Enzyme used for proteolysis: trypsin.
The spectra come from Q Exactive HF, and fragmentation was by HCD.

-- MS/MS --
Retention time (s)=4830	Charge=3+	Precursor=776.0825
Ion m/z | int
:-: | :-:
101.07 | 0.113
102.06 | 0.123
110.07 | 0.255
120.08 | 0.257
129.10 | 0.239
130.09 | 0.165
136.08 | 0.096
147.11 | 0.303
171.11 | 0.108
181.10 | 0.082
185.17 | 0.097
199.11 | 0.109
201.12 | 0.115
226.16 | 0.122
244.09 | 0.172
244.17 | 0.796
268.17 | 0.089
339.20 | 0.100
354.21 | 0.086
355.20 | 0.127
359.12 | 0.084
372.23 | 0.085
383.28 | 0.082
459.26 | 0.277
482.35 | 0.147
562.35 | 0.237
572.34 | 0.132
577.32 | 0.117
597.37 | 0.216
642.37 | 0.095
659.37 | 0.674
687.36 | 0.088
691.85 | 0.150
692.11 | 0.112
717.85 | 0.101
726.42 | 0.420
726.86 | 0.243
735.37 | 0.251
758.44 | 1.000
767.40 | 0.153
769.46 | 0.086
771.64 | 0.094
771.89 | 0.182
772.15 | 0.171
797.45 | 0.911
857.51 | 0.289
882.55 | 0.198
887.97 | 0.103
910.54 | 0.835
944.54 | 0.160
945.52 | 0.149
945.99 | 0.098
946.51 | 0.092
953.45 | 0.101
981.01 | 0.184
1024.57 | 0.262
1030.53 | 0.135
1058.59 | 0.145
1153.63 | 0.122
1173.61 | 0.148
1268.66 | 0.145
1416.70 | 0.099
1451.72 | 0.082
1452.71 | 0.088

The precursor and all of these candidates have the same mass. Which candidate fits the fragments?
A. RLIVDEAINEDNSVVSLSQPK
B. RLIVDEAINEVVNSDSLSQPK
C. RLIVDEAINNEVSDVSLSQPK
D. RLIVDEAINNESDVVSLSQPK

A = RLIVDEAINEDNSVVSLSQPK. Number of matched b and y ions: 24 for A, 17 for B, 15 for C and 17 for D.

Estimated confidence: very strong
Assigned peaks: Q immonium 101.07, E immonium 102.06, y1-H2O 129.10, y1-NH3 130.09, y1 147.11, int SL 201.12, y2-H2O 226.16, int NE 244.09, y2 244.17, y3-H2O 354.21, y3-NH3 355.20, int NED 359.12, y3 372.23, b3 383.28, y4 459.26, b4 482.35, y5 572.34, b10²⁺ 577.32, b5 597.37, y6 659.37, b12²⁺ 691.85, b6 726.42, b13-NH3²⁺ 726.86, b13²⁺ 735.37, y7 758.44, a7 769.46, b7 797.45, y8 857.51, b8 910.54, y9 944.54, b9 1024.57, y10 1058.59, b10 1153.63, y11 1173.61, b11 1268.66, y13 1416.70, b13-H2O 1451.72, b13-NH3 1452.71